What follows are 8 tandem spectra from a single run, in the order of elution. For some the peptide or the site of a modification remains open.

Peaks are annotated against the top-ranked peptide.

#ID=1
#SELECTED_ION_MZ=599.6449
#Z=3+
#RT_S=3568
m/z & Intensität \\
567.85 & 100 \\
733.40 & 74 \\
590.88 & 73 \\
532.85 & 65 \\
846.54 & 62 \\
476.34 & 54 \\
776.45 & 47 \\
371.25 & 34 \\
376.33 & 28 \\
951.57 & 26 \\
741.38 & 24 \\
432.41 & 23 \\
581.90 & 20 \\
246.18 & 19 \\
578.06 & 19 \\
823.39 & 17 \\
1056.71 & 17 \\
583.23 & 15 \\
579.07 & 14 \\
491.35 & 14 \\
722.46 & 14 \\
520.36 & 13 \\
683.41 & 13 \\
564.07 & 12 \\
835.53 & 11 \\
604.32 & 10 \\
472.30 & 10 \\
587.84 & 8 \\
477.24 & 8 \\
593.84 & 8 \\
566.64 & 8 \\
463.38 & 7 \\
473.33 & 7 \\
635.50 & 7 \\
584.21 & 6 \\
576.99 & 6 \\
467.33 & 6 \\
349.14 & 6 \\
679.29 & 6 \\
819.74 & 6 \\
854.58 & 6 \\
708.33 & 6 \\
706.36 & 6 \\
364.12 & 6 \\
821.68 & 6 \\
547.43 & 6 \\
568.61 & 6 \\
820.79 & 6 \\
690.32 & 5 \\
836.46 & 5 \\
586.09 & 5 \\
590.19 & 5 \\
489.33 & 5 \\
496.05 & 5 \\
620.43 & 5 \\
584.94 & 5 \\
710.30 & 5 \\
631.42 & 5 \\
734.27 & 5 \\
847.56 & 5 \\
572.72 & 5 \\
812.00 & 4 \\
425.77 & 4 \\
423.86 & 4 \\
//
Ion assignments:
246.18 → y2
371.25 → y7++
432.41 → y4
463.38 → b7-H2O++
472.30 → b7++
476.34 → y9++
532.85 → y10++
547.43 → y5
604.32 → y6
683.41 → b11++
733.40 → b5
734.27 → b5 M+1
741.38 → y7
776.45 → b13++
812.00 → b14++
846.54 → b6
847.56 → b6 M+1
854.58 → y8
951.57 → y9
1056.71 → b8
Putative IDs:
1. (+229.16)-AATMEIPIHGN(+0.98)GEAR | firm
Precursor error: +2.2 ppm; Backbone bonds with an ion: 9 of 14; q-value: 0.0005; Protein's organism: Homo sapiens; Order taken from the database: A1-E5, G12-E13

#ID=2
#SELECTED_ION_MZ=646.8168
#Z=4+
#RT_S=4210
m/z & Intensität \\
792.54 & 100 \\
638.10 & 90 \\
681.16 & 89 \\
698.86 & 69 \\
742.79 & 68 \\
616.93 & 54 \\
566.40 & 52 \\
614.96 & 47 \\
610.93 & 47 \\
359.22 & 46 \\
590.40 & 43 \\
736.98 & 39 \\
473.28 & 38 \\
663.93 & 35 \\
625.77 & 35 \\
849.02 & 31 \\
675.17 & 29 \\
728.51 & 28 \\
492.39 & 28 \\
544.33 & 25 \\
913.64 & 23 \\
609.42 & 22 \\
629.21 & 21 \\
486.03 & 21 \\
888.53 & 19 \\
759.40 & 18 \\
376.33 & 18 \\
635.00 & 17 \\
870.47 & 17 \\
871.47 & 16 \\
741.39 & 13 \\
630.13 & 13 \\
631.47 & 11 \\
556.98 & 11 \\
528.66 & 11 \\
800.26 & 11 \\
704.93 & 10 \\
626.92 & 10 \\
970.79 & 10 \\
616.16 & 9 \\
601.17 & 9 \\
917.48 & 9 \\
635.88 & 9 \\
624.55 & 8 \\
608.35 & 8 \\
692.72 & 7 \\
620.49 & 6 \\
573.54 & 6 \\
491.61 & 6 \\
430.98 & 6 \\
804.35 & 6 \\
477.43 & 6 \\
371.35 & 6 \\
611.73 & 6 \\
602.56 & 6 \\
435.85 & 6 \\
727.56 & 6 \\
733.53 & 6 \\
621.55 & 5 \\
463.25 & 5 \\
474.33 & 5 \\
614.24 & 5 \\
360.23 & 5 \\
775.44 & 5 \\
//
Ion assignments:
359.22 → y3
360.23 → y3 M+1
473.28 → y4
474.33 → y4 M+1
477.43 → b2-H2O
492.39 → b6++
544.33 → y5
566.40 → b12+++
590.40 → b8++
624.55 → b3
663.93 → b9++
681.16 → b15+++
704.93 → b16+++
728.51 → b10++
741.39 → y7-H2O
759.40 → y7
792.54 → b11++
849.02 → b12++
870.47 → y8-H2O
888.53 → y8
913.64 → b13++
970.79 → b14++
Putative IDs:
1. K(+229.16)HEDDEPVFEQIENTANPSR | good
Precursor error: -0.9 ppm; Backbone bonds with an ion: 12 of 19; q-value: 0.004; Protein's organism: Homo sapiens; Order taken from the database: K1-E3, D4-E6, P7-V8, P18-R20

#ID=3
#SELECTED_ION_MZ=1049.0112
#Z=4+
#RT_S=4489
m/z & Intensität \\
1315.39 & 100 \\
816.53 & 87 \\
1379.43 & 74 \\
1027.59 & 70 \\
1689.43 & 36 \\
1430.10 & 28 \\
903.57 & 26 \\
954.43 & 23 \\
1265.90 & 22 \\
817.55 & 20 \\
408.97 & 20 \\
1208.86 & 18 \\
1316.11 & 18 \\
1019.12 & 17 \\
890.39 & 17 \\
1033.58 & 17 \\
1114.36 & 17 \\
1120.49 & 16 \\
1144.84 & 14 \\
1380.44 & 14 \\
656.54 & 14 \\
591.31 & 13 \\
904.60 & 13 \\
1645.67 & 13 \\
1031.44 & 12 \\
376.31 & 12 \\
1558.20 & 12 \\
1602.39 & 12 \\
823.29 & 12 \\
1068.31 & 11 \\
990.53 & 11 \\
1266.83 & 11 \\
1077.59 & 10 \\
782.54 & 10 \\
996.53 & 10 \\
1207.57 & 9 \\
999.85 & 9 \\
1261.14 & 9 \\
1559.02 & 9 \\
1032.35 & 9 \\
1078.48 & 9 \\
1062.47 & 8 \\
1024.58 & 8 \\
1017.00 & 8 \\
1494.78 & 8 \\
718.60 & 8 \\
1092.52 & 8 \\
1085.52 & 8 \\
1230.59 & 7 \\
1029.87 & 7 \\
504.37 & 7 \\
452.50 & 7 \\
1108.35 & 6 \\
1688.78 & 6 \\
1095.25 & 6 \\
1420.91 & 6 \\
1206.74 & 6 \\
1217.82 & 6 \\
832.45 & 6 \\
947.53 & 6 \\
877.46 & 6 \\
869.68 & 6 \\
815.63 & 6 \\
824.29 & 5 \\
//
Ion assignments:
376.31 → y1
408.97 → y5++
452.50 → y6++
504.37 → y2
591.31 → y3
656.54 → b4
718.60 → y11++
782.54 → y12++
816.53 → y5
817.55 → y5 M+1
903.57 → y6
904.60 → y6 M+1
990.53 → y7
996.53 → y16++
1024.58 → b8-H2O
1077.59 → y8
1078.48 → y8 M+1
1144.84 → b19++
1206.74 → y9
1208.86 → b20++ or y20-H2O++
1217.82 → y20++
1265.90 → b21++
1315.39 → b22++
1379.43 → b23++
1420.91 → b24-H2O++
1430.10 → b24++
1558.20 → b26++
1645.67 → b28++ or b13
1688.78 → b29++
Putative IDs:
1. (+229.16)-AQNLPDSSPTQNYISMHSSQNVQTQESSSPQSQK(+229.16) selected as M+1 | tentative
2. (+229.16)-AQNLPDSSPTQN(+0.98)YISMHSSQNVQTQESSSPQSQK(+229.16) | speculative
3. (+229.16)-AQNLPDSSPTQ(+0.98)NYISMHSSQNVQTQESSSPQSQK(+229.16) | speculative
4. (+229.16)-AQNLPDSSPTQNYISMHSSQN(+0.98)VQTQESSSPQSQK(+229.16) | speculative
Either deamidation, or the instrument picked a heavier isotope.
Protein's organism: Homo sapiens

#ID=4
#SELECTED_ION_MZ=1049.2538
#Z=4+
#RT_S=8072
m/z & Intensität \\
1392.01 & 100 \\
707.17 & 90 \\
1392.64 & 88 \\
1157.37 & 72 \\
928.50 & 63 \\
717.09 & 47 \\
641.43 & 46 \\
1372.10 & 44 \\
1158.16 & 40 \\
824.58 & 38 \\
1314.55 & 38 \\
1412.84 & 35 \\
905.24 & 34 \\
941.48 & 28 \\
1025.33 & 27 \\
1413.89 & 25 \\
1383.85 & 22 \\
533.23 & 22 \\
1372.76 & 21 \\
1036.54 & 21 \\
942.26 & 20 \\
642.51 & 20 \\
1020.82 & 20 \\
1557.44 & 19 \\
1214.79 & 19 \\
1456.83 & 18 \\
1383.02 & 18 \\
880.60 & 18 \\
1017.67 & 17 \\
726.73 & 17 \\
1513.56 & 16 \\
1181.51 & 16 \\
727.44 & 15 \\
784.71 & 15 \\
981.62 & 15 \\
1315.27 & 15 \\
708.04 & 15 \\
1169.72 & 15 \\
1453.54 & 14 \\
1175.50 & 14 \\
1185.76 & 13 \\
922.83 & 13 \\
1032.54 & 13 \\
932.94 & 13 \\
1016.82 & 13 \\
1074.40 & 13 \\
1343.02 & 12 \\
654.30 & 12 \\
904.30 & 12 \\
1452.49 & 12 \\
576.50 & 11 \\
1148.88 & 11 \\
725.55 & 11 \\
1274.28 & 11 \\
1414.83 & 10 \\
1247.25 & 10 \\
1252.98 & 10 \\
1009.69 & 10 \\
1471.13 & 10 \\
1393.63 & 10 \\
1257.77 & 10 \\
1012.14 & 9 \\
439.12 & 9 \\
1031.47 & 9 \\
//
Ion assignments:
439.12 → y3
641.43 → b4
642.51 → b4 M+1
654.30 → y5
707.17 → y19+++ or b12++
880.60 → b7
928.50 → y26+++
981.62 → b8
1157.37 → y21++ or b21++
1169.72 → b10
1257.77 → b23++
1314.55 → b24++
1343.02 → y25++ or y26-H3PO4++
1372.10 → b25++
1392.01 → y26++
1412.84 → b12
1413.89 → b12 M+1
1452.49 → y13
1471.13 → b27++
1513.56 → y28++
Putative IDs:
1. (+229.16)-LNLAPAATTSNEPSGNNPPTHLSLDPTNAENTASQS(+79.97)PR | fair
2. (+229.16)-LNLAPAATTSNEPSGNNPPTHLSLDPTNAENTAS(+79.97)QSPR | speculative
Localization is not certain.
Protein's organism: Homo sapiens

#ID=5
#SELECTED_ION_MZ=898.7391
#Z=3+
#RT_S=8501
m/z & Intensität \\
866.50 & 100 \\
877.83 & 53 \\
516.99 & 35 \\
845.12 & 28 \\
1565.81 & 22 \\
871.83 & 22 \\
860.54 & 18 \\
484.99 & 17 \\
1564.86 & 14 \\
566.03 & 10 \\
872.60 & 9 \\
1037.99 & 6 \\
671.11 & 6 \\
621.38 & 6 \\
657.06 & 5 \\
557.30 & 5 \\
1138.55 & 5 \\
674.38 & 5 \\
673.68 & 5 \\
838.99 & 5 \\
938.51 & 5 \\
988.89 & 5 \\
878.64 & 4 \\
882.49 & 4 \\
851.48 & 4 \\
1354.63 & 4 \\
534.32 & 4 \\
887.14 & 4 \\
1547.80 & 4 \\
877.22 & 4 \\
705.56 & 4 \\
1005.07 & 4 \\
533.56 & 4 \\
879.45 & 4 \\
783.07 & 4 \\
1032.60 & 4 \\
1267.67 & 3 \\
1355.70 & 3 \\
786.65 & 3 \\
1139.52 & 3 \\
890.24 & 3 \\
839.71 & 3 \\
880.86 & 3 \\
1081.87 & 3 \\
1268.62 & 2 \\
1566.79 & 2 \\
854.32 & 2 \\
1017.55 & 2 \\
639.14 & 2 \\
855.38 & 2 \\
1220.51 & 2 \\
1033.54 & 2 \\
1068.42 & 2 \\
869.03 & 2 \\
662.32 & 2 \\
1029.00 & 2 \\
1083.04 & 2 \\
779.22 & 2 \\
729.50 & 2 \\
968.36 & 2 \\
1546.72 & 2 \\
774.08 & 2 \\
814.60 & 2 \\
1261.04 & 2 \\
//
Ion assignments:
516.99 → b7-H3PO4++
534.32 → y8++
566.03 → b7++
621.38 → b3
662.32 → y5
783.07 → y13++
866.50 → prec-H3PO4+++
938.51 → y7
1138.55 → y9
1139.52 → y9 M+1
1267.67 → y10
1268.62 → y10 M+1
1354.63 → y11
1355.70 → y11 M+1
1564.86 → y13
Putative IDs:
1. (+229.16)-EM(+15.99)DTART(+79.97)PLSEAEFEEIMNR | fair
2. (+229.16)-EM(+15.99)DT(+79.97)ARTPLSEAEFEEIMNR | speculative
Localization is not certain.
Protein's organism: Homo sapiens

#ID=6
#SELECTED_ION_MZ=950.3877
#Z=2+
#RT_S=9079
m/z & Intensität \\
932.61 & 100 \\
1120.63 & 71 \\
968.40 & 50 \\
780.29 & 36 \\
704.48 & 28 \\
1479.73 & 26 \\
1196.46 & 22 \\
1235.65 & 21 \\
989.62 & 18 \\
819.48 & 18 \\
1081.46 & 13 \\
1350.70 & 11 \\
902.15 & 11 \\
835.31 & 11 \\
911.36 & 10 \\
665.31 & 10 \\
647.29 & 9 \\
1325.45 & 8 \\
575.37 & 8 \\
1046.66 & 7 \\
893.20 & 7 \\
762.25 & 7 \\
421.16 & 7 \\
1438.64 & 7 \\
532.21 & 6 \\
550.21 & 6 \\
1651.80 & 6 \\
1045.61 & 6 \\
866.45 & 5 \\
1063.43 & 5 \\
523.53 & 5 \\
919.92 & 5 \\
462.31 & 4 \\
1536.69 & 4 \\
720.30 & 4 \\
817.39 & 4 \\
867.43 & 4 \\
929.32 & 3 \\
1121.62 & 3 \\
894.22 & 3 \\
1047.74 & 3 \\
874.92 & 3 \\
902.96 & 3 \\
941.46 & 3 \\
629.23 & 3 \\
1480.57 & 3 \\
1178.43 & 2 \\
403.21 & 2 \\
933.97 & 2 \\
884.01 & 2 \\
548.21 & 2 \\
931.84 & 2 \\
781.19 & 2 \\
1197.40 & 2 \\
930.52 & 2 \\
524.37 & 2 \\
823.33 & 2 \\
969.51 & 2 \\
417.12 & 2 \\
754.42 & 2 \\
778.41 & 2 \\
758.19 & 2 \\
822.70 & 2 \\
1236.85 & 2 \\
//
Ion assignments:
403.21 → y4-H2O
421.16 → y4
462.31 → b2
532.21 → y5-H2O
550.21 → y5
575.37 → b3
647.29 → y6-H2O
665.31 → y6
704.48 → b4
762.25 → y7-H2O
780.29 → y7
781.19 → y7 M+1
819.48 → b5
911.36 → y8
932.61 → b6
941.46 → prec-H2O++
968.40 → y9
969.51 → y9 M+1
989.62 → b7
1063.43 → y10-H2O
1081.46 → y10
1120.63 → b8
1121.62 → b8 M+1
1178.43 → y11-H2O
1196.46 → y11
1197.40 → y11 M+1
1235.65 → b9
1236.85 → b9 M+1
1325.45 → y12
1350.70 → b10
1438.64 → y13
1479.73 → b11
1480.57 → b11 M+1
1536.69 → b12
1651.80 → b13
Putative IDs:
1. (+229.16)-TMLEDLGMDDEGDDD | firm
Precursor error: +0.4 ppm; Backbone bonds with an ion: 12 of 14; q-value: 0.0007; Protein's organism: Homo sapiens; Specificity: one end was not made by the enzyme; Order taken from the database: T1-M2

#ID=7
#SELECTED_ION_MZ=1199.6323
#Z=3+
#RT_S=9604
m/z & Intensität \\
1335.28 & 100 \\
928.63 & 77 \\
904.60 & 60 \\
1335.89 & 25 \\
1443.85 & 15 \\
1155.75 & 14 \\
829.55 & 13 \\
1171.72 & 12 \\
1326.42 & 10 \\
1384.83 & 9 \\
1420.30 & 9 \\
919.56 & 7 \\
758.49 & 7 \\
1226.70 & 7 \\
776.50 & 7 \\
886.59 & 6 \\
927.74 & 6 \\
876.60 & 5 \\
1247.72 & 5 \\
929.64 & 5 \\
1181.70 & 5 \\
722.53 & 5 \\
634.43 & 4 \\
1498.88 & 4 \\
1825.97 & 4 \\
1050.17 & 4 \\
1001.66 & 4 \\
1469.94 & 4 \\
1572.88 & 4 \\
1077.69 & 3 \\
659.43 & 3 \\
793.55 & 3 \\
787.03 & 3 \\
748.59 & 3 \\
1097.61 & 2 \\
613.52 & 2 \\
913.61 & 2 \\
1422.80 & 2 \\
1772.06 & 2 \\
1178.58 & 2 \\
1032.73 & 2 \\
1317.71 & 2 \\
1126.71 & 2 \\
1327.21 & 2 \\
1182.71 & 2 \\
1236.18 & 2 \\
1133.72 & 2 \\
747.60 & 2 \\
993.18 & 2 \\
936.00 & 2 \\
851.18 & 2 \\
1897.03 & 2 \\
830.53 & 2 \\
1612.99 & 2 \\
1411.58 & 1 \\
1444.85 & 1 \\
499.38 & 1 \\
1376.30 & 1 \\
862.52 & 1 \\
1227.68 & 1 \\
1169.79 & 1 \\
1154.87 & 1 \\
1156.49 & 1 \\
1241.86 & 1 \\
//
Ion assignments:
634.43 → y4
659.43 → b4
722.53 → y12++
758.49 → b5
787.03 → y13++
829.55 → b6
830.53 → b6 M+1
862.52 → y6
886.59 → y15++
904.60 → b16-H2O++
913.61 → b16++
919.56 → y7
928.63 → b7
929.64 → b7 M+1
1032.73 → y8
1050.17 → y18++
1077.69 → b19++
1126.71 → b9
1133.72 → y9
1178.58 → y21++
1247.72 → y10
1326.42 → y24-H2O++
1335.28 → y24++
1384.83 → y25++
1420.30 → y26++
1443.85 → y12
1444.85 → y12 M+1
1469.94 → y27++
1498.88 → b13
1572.88 → y13
1772.06 → y15
1825.97 → b16
1897.03 → b17
Putative IDs:
1. (+229.16)-SNEVVAVPTN(+0.98)GTVNNVAQEPVNTLGDISGNK(+229.16) | good
Precursor error: +0.4 ppm; Backbone bonds with an ion: 17 of 30; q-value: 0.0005; Protein's organism: Homo sapiens; Order taken from the database: S1-V4, P8-T9, G11-V13, N14-V16, P20-V21, D26-I27, S28-K31

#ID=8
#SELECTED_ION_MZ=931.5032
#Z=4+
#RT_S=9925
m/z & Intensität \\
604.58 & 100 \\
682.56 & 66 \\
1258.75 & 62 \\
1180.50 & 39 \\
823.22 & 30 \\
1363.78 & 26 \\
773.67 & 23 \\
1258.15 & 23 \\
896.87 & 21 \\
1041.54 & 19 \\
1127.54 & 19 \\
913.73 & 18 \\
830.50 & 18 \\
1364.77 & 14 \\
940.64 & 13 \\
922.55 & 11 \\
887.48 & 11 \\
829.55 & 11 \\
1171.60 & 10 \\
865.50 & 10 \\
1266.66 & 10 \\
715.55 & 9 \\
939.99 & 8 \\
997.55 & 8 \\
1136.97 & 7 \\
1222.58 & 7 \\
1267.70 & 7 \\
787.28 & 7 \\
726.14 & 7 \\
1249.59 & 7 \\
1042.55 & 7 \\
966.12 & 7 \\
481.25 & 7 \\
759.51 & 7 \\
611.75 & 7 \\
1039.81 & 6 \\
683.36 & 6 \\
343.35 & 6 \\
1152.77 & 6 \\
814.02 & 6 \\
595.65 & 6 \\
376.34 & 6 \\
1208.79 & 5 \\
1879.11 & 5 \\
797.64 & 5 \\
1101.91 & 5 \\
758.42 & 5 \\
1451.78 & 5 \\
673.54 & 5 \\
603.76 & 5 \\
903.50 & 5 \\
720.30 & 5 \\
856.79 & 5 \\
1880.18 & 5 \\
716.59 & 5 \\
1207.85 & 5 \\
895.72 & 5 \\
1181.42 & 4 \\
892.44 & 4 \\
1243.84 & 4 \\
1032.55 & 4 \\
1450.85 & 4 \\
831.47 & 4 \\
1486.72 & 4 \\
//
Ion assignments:
343.35 → b1
604.58 → b7++
682.56 → y12++
720.30 → y6
773.67 → b11++
797.64 → b3
823.22 → b12++
896.87 → b13++
913.73 → y17-H2O++
922.55 → y17++
939.99 → b14++
966.12 → y18++
1039.81 → y19++
1041.54 → y9
1042.55 → y9 M+1
1127.54 → y30+++ or b18-H2O++
1136.97 → b18++
1171.60 → b19-H2O++ or b19-NH3++
1180.50 → b19++
1207.85 → b7
1258.15 → y24++
1266.66 → y11
1267.70 → y11 M+1
1363.78 → y12
1364.77 → y12 M+1
1450.85 → y13
1879.11 → b14
1880.18 → b14 M+1
Putative IDs:
1. (+229.16)-LPK(+229.16)PPTDPLGAVFSPPQASPPQPSHGLQSC(+57.02)R selected as M+1 | good
Backbone bonds with an ion: 12 of 30; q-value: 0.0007; Protein's organism: Homo sapiens; Order taken from the database: P2-K3, P4-D7, P8-A11, P15-A18, P21-Q22, P23-H25, G26-R31

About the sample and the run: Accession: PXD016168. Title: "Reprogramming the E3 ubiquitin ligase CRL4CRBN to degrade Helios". The sample under study is from Homo sapiens. Proteolysis: trypsin. Instrument used: Orbitrap Fusion Lumos. Fragmentation used: CID. Fragments were measured at unit resolution, so match them within 0.5 m/z.